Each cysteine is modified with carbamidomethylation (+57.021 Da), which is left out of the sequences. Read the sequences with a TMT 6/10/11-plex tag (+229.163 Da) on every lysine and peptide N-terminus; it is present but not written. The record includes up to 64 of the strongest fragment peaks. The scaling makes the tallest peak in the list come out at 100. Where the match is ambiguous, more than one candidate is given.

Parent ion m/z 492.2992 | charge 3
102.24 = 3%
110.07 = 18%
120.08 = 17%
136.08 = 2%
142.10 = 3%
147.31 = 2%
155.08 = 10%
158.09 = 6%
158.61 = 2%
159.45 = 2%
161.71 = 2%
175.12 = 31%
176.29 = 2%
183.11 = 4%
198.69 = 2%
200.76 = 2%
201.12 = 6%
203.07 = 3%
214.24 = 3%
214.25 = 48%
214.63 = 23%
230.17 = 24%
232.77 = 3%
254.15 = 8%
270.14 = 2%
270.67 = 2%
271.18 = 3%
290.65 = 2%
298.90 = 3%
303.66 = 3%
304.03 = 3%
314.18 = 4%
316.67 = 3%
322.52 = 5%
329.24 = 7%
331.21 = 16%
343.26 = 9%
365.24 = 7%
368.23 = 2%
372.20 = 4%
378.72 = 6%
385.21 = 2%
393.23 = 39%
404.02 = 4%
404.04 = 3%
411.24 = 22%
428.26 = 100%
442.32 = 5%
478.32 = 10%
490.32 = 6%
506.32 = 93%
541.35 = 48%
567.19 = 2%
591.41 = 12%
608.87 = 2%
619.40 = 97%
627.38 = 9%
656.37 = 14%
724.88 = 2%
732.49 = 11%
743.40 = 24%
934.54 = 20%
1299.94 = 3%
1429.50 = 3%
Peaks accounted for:
136.08  imm. Y
155.08  internal PG
158.09  y1-NH3
175.12  y1
183.11  internal LS-H2O
201.12  internal LS
203.07  internal SD
214.63  y4²⁺
230.17  intact tag
254.15  internal PGV
271.18  y5²⁺
314.18  y3-NH3
331.21  y3
365.24  a1
372.20  y7²⁺
393.23  b1
411.24  y4-NH3
428.26  y4
478.32  a2
506.32  b2
541.35  y5
591.41  a3
619.40  b3
656.37  y6
732.49  b4
743.40  y7
934.54  b6
Plausible peptides:
1. YLLLSDLPGVR (prob. 0.99)
Monoisotopic mass: 1473.8758 Da
Share of listed intensity explained: 77%
Organism: Homo sapiens
Measured neutral mass: 1473.876 Da

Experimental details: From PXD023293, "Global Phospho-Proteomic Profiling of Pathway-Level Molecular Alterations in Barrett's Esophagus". Taxon: Homo sapiens. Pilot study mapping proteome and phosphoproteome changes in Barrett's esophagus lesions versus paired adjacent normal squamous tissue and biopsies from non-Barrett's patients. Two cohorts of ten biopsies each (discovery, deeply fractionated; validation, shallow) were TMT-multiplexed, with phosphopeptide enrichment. Recorded for this sample: material: esophageal biopsy; multiplexed: Barrett's esophagus, paired adjacent normal and non-Barrett's control biopsies. Protease used: trypsin. Instrument used: Q Exactive HF-X. Peaks come from MaxQuant's processed lists, in which most multiply charged fragments are given as 1+.